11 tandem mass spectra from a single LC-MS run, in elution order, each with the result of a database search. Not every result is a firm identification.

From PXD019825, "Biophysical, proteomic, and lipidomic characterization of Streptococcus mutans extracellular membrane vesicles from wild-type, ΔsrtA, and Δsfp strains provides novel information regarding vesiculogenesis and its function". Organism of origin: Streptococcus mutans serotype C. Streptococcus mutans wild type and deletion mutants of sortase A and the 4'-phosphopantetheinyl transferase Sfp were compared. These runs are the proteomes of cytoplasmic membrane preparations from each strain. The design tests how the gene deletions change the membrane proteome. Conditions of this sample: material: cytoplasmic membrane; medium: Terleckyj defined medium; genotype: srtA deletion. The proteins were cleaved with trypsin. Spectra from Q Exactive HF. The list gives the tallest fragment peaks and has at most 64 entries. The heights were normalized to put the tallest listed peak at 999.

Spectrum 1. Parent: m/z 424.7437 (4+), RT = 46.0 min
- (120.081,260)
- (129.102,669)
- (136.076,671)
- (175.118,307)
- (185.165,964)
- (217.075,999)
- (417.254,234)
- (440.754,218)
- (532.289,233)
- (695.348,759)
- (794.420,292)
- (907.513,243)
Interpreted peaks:
y(1)+: 175.118
y(3)+: 417.254
y(4)+: 532.289
y(5)+: 695.348
y(6)+: 794.420
y(7)+: 907.513
a(2)+: 185.165
imm Y: 136.076
Proposed sequence: VLPQLHTLVYDNKR
Reliability: 90%
Precursor mass error: -0.6 ppm; Intensity explained: 63%; Neutral mass: 1694.946 Da; Order not shown by the fragments: V1-T7, N12-K13

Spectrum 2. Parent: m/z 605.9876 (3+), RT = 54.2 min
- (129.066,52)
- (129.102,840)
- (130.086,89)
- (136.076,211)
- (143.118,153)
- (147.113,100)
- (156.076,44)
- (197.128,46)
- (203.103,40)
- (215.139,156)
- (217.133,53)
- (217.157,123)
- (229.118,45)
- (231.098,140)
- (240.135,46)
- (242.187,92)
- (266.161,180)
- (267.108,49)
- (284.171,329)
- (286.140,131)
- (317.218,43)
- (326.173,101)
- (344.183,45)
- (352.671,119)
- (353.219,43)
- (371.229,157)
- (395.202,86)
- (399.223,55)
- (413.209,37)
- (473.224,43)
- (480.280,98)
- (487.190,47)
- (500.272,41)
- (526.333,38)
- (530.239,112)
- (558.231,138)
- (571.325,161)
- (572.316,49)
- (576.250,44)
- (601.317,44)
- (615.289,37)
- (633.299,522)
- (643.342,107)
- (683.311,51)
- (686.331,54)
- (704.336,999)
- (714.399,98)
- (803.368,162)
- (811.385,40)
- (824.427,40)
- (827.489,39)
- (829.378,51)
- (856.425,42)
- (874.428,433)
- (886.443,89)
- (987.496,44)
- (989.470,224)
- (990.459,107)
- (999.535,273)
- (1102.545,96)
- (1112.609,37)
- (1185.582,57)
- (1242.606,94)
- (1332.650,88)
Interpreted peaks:
y(1)+: 147.113
y(2)+: 284.171
y(3)+: 413.209
y(5)+: 633.299
y(6)+: 704.336
y(6)++: 352.671
y(8)+: 874.428
y(9)+: 989.470
y(10)+: 1102.545
y(12)+: 1332.650
b(2)+: 242.187
b(3)+: 371.229
b(6)+: 714.399
b(7)+: 827.489
b(9)+: 999.535
b(9)++: 500.272
b(10)+: 1112.609
y(1)-H2O+: 129.102
y(1)-NH3+: 130.086
y(2)-H2O+: 266.161
y(3)-H2O+: 395.202
y(5)-H2O+: 615.289
y(6)-H2O+: 686.331
y(8)-H2O+: 856.425
b(3)-H2O+: 353.219
int(IT-H2O): 197.128
int(TE-CO): 203.103
int(IT): 215.139
int(LD): 229.118
int(TE): 231.098
int(EH): 267.108
int(LDG): 286.140
int(EIT-H2O): 326.173
int(EIT): 344.183
int(LDGI): 399.223
int(EITE): 473.224
int(GYEH): 487.190
imm Y: 136.076
Proposed sequence: IKEITELDGIAGYEHK
Reliability: 99%
Precursor mass error: -0.3 ppm; Intensity explained: 75%; Neutral mass: 1814.941 Da; Order not shown by the fragments: I1-K2, T5-E6, G12-Y13
Apparently also in the isolation window: GASDDKGPTIAC[Carbamidomethyl]YYGLK/3 at m/z 605.96, with b(2)+ 129.066, y(3)+ 317.218, y(4)+ 480.280, y(5)+ 643.342, y(8)+ 987.496

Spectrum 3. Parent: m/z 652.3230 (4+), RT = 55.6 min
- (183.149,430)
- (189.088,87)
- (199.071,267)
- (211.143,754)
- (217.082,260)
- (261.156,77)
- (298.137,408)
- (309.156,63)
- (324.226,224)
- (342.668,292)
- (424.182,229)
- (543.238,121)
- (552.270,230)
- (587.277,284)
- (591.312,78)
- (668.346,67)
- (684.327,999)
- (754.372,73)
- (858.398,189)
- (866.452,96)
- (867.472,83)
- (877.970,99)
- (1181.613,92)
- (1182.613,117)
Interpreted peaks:
y(2)+: 261.156
y(5)+: 587.277
y(6)+: 684.327
y(6)++: 342.668
b(2)+: 217.082
b(11)+: 1181.613
b(11)++: 591.312
b(2)-H2O+: 199.071
b(3)-H2O+: 298.137
a(2)+: 189.088
int(PL-CO): 183.149
int(PL): 211.143
int(PPN): 309.156
int(PLL): 324.226
int(PPND): 424.182
int(PNGHH): 543.238
b(11)+ isotope: 1182.613
Proposed sequence: DTVPLLPNGHHPAFPGNGTPPNDKN
Reliability: 60%
Neutral mass: 2605.263 Da

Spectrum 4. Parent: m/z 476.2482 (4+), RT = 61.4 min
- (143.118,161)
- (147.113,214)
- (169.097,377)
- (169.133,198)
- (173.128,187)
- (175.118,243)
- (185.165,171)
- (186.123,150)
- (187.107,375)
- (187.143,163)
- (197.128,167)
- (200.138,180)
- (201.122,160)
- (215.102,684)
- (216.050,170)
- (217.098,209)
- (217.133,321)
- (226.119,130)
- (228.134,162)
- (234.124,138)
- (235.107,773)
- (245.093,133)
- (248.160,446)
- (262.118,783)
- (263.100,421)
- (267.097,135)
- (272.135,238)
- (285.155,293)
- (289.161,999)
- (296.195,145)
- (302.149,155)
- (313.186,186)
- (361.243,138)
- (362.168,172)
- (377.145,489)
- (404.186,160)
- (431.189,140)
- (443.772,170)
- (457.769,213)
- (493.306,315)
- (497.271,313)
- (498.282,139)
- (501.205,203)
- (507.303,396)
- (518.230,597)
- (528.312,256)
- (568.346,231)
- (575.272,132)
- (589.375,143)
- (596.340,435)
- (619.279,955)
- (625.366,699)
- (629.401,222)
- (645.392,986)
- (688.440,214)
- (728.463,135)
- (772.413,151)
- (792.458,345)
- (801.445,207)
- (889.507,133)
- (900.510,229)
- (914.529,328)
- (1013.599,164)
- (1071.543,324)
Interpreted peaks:
y(1)+: 175.118
y(2)+: 289.161
y(3)+: 404.186
y(4)+: 518.230
y(5)+: 619.279
b(2)+: 215.102
b(3)+: 362.168
b(10)+: 1071.543
y(2)-NH3+: 272.135
y(4)-NH3+: 501.205
a(2)+: 187.107
int(VPV): 296.195
int(DFN): 377.145
int(PVKDG): 497.271
int(PVKDGV): 596.340
Proposed sequence: VDFNVPVKDGVITNDNR
Reliability: 99%
Precursor mass error: -0.3 ppm; Intensity explained: 33%; Neutral mass: 1900.964 Da; Order not shown by the fragments: V1-D2, N4-G10, V11-I12
Apparently also in the isolation window: IKNKTESLVPFGLNITK/4 at m/z 476.28, with y(1)+ 147.113, y(2)+ 248.160, y(3)+ 361.243, y(6)+ 645.392, y(7)+ 792.458, b(7)+ 801.445, y(8)+ 889.507, b(8)+ 914.529, b(9)+ 1013.599

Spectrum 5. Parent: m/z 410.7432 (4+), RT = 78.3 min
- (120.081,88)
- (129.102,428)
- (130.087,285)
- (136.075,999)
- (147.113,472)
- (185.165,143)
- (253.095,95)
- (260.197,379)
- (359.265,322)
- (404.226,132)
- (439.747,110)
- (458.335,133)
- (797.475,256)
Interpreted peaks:
y(1)+: 147.113
y(2)+: 260.197
y(3)+: 359.265
y(4)+: 458.335
b(2)+: 253.095
y(1)-H2O+: 129.102
y(1)-NH3+: 130.087
imm Y: 136.075
Proposed sequence: DHKVQNLLAYVVLK
Reliability: 90%
Precursor mass error: -1.2 ppm; Intensity explained: 81%; Neutral mass: 1638.944 Da; Order not shown by the fragments: D1-H2, K3-Y10

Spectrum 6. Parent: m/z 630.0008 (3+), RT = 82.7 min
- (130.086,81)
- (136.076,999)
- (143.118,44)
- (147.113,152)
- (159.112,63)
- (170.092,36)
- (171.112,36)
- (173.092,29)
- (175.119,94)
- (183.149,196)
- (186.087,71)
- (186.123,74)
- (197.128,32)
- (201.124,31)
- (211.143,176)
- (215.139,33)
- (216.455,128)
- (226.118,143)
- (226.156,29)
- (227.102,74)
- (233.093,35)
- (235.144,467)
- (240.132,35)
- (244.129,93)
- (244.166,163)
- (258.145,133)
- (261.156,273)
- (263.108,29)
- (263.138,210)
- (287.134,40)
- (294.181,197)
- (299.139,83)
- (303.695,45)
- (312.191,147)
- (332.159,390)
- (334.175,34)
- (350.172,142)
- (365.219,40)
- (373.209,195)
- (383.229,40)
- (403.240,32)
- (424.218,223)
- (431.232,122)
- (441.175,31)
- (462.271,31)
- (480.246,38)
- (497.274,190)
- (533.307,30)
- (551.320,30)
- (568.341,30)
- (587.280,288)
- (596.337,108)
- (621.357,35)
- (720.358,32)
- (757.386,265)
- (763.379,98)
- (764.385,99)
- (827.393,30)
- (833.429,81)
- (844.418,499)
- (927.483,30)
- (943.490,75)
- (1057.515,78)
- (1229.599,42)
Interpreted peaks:
y(1)+: 147.113
y(2)+: 261.156
y(3)+: 424.218
y(4)+: 587.280
y(6)+: 757.386
y(7)+: 844.418
y(8)+: 943.490
y(9)+: 1057.515
y(11)+: 1229.599
b(2)+: 263.138
b(3)+: 350.172
y(1)-NH3+: 130.086
y(2)-NH3+: 244.129
y(7)-NH3+: 827.393
b(3)-H2O+: 332.159
b(4)-H2O+: 431.232
b(9)-H2O+: 927.483
a(2)+: 235.144
int(GI-CO): 143.118
int(GI): 171.112
int(TA): 173.092
int(PL-CO): 183.149
int(AN): 186.087
int(VP): 197.128
int(PL): 211.143
int(LT): 215.139
int(SGI-H2O): 240.132
int(SGI): 258.145
int(TAN): 287.134
int(PLT-H2O): 294.181
int(PLT): 312.191
int(GIY): 334.175
int(PLTA): 383.229
int(YYN): 441.175
int(PLTAN): 497.274
int(PLTANV): 596.337
imm Y: 136.076
Proposed sequence: VYSVPLTANVSGIYYNK
Reliability: 99%
Precursor mass error: +1.5 ppm; Intensity explained: 77%; Neutral mass: 1886.981 Da; Order not shown by the fragments: V1-Y2, V4-L6, T7-A8, G12-I13

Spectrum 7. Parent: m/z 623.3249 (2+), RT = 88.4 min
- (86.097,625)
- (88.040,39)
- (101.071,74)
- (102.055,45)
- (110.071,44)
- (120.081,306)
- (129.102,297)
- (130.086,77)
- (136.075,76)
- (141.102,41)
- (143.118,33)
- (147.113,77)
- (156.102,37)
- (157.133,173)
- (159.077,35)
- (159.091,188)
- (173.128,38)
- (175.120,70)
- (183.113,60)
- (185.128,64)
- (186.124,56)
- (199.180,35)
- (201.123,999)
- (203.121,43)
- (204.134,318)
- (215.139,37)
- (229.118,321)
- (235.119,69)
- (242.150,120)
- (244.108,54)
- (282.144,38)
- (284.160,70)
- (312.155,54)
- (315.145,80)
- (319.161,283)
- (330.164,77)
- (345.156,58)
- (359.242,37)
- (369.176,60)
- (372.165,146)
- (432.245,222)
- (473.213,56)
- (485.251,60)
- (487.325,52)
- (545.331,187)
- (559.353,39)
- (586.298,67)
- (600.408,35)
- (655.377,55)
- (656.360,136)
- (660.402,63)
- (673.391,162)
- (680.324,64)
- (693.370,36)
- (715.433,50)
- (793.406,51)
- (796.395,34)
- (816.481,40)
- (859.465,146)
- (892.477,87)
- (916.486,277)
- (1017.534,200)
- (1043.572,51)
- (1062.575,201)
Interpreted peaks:
y(1)+: 147.113
y(2)+: 204.134
y(3)+: 319.161
y(4)+: 432.245
y(5)+: 545.331
y(6)+: 673.391
y(7)+: 859.465
y(8)+: 916.486
y(9)+: 1017.534
b(2)+: 229.118
b(3)+: 330.164
y(1)-H2O+: 129.102
y(1)-NH3+: 130.086
y(2)-H2O+: 186.124
y(6)-H2O+: 655.377
y(6)-NH3+: 656.360
b(3)-H2O+: 312.155
b(4)-H2O+: 369.176
b(7)-H2O+: 796.395
a(1)+: 88.040
a(2)+: 201.123
int(TG): 159.077
int(LT): 215.139
int(QI): 242.150
int(GW): 244.108
int(WQ): 315.145
int(TGW): 345.156
int(GWQ): 372.165
int(TGWQ): 473.213
int(GWQI): 485.251
imm L/I: 86.097
imm Q: 101.071
imm W: 159.091
Proposed sequence: DLTGWQIIDGK
Reliability: 99%
Precursor mass error: -3.9 ppm; Intensity explained: 73%; Neutral mass: 1244.635 Da; Order not shown by the fragments: D1-L2
Apparently also in the isolation window: KTVPTTFEFTDIAGIVK/3 at m/z 623.01, with y(5)+ 487.325, y(6)+ 600.408, y(7)+ 715.433, y(8)+ 816.481

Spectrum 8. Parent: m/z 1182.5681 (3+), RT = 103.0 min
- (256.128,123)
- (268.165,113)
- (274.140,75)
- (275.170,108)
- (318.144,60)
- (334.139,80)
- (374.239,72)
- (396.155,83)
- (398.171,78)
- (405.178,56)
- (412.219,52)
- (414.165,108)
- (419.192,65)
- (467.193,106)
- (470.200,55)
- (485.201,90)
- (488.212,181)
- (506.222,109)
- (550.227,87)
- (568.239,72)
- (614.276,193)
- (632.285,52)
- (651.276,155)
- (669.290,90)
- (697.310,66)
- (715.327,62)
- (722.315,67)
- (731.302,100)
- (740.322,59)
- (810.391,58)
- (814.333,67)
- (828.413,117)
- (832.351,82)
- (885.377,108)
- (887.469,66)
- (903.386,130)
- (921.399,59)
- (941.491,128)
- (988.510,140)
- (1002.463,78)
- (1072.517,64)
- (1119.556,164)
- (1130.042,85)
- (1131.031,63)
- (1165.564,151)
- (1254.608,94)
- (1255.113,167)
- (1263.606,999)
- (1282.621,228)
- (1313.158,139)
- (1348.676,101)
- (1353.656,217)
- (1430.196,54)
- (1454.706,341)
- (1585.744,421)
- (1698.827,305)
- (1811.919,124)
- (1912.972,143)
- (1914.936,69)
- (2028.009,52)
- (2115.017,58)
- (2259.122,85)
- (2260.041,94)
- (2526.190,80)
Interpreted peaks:
y(3)+: 275.170
y(4)+: 374.239
y(8)+: 887.469
y(9)+: 988.510
y(10)+: 1119.556
y(11)+: 1282.621
y(12)+: 1353.656
y(13)+: 1454.706
y(14)+: 1585.744
y(15)+: 1698.827
y(16)+: 1811.919
y(17)+: 1912.972
y(19)+: 2115.017
y(21)++: 1130.042
y(22)++: 1165.564
y(25)++: 1313.158
y(26)++: 1348.676
y(27)++: 1430.196
b(3)+: 274.140
b(8)+: 921.399
y(24)-H2O++: 1254.608
y(24)-NH3++: 1255.113
b(3)-H2O+: 256.128
b(4)-H2O+: 419.192
b(5)-H2O+: 506.222
b(6)-H2O+: 669.290
b(7)-H2O+: 832.351
b(8)-H2O+: 903.386
b(9)-H2O+: 1002.463
int(AVP): 268.165
int(YSY-H2O): 396.155
int(YYA): 398.171
int(PVAGS): 412.219
int(YSY): 414.165
int(MTAY): 467.193
int(SYYA): 485.201
Proposed sequence: TATYSYYAVPVAGSSDTLLMTAYMTNRNEVAGK
Reliability: 99%
Precursor mass error: -0.8 ppm; Intensity explained: 58%; Neutral mass: 3544.682 Da; Order not shown by the fragments: T1-T3, Y4-Y6, V9-V11, G13-S14, S15-D16, N26-E29, A31-K33

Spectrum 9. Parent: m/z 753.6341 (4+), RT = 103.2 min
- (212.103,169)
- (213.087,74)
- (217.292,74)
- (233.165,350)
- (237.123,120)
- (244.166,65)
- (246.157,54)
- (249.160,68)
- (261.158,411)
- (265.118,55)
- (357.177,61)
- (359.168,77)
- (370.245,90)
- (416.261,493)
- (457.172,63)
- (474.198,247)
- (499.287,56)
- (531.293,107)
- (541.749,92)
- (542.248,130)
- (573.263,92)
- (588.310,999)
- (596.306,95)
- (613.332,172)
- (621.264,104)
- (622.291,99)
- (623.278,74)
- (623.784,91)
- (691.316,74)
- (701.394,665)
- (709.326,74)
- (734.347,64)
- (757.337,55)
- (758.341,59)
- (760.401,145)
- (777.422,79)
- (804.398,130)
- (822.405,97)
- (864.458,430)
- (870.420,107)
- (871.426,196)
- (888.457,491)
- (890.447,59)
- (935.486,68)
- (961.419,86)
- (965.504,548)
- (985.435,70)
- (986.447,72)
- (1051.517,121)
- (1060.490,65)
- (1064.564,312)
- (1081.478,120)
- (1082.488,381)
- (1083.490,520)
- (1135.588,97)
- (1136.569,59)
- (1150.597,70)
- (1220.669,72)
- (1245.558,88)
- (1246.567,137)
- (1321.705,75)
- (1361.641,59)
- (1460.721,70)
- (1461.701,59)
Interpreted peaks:
y(2)+: 246.157
y(4)+: 416.261
y(5)+: 531.293
y(6)+: 588.310
y(7)+: 701.394
y(8)+: 864.458
y(9)+: 965.504
y(10)+: 1064.564
y(12)+: 1220.669
y(13)+: 1321.705
b(3)+: 370.245
b(4)+: 499.287
b(5)+: 613.332
b(6)+: 760.401
b(7)+: 888.457
b(11)+: 1361.641
b(12)+: 1460.721
b(5)-NH3+: 596.306
b(7)-NH3+: 871.426
int(PN): 212.103
int(TY-CO): 237.123
int(TY): 265.118
int(IEN): 357.177
int(PNFD): 474.198
int(PNFDV): 573.263
Proposed sequence: KQIENFQPNFDVTETGVVTYIGDGIAR
Reliability: 99%
Precursor mass error: +1.2 ppm; Intensity explained: 56%; Neutral mass: 3010.507 Da; Order not shown by the fragments: K1-I3, P8-D11, T13-E14, G16-V17, G24-I25, A26-R27

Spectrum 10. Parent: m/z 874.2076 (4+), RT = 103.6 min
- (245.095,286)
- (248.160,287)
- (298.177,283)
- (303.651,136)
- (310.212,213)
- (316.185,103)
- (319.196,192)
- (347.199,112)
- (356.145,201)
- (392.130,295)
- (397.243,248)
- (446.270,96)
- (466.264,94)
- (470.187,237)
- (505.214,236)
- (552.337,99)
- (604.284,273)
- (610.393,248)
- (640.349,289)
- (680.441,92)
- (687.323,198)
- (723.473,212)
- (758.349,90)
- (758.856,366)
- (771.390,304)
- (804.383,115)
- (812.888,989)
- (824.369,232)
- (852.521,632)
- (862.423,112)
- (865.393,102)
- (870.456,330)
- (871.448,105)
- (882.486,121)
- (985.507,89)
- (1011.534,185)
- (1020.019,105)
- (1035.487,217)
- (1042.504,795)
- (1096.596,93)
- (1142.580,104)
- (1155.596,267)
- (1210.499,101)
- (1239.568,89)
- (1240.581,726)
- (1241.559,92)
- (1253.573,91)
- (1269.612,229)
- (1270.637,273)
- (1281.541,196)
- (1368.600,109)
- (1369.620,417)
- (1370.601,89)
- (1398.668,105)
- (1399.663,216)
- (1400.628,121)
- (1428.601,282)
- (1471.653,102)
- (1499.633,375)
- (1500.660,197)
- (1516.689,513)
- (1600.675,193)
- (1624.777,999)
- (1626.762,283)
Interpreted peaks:
y(3)+: 347.199
y(4)+: 446.270
y(6)+: 640.349
y(7)+: 771.390
y(8)+: 870.456
y(9)+: 985.507
y(10)+: 1042.504
y(11)+: 1155.596
y(12)+: 1269.612
y(13)+: 1398.668
y(15)+: 1624.777
y(15)++: 812.888
y(16)++: 862.423
y(19)++: 1020.019
b(6)+: 610.393
b(7)+: 723.473
b(8)+: 852.521
b(10)+: 1096.596
y(15)-NH3++: 804.383
int(TVP): 298.177
int(PVI): 310.212
int(TIT): 316.185
int(PEE): 356.145
int(PM[Oxidation]M[Oxidation]): 392.130
int(PEEN): 470.187
int(PM[Oxidation]M[Oxidation]L): 505.214
int(PVILE): 552.337
int(PM[Oxidation]M[Oxidation]LV): 604.284
Proposed sequence: TAKPVILEPM[Oxidation]M[Oxidation]LVTITVPEENLGDVMGHVTAR
Reliability: 99%
Precursor mass error: -0.5 ppm; Intensity explained: 52%; Neutral mass: 3492.801 Da; Order not shown by the fragments: T1-I6, P9-M10, M11-V13, T14-T16, P18-E19, G27-H28, T30-R32

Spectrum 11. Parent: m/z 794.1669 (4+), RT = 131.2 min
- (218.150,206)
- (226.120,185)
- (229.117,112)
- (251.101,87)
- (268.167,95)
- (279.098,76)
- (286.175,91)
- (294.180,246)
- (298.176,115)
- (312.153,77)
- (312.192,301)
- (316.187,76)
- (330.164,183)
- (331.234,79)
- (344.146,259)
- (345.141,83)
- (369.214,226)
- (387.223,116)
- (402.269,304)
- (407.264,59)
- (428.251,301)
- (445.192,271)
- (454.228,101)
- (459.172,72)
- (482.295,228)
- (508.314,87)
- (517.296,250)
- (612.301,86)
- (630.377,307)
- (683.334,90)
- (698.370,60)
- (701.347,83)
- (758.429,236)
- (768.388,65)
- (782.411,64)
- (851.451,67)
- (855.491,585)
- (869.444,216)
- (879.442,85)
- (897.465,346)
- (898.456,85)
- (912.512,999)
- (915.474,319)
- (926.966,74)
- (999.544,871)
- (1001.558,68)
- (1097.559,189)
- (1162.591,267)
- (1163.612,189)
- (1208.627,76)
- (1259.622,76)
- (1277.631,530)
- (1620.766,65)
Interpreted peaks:
y(2)+: 218.150
y(3)+: 331.234
y(4)+: 402.269
y(5)+: 517.296
y(6)+: 630.377
y(8)+: 855.491
y(8)++: 428.251
y(9)+: 912.512
y(10)+: 999.544
y(12)+: 1277.631
y(15)+: 1620.766
b(3)+: 286.175
b(4)+: 387.223
b(9)+: 915.474
y(12)-H2O+: 1259.622
b(3)-H2O+: 268.167
b(4)-H2O+: 369.214
b(5)-H2O+: 482.295
b(7)-H2O+: 698.370
b(9)-H2O+: 897.465
b(9)-NH3+: 898.456
int(ID): 229.117
int(YS): 251.101
int(DY): 279.098
int(PIT-H2O): 294.180
int(TIT-H2O): 298.176
int(TID-H2O): 312.153
int(PIT): 312.192
int(TIT): 316.187
int(TID): 330.164
int(LDD): 344.146
int(DTQ): 345.141
int(TLDD): 445.192
int(PQLD): 454.228
int(DDID): 459.172
Proposed sequence: TLATIDTQAPITITLDDIDYSGPQLDALAK
Reliability: 99%
Precursor mass error: -0.2 ppm; Intensity explained: 79%; Neutral mass: 3172.638 Da; Order not shown by the fragments: T1-A3, I5-A9, P10-L15, D16-I18, D19-Y20, P23-Q24, A29-K30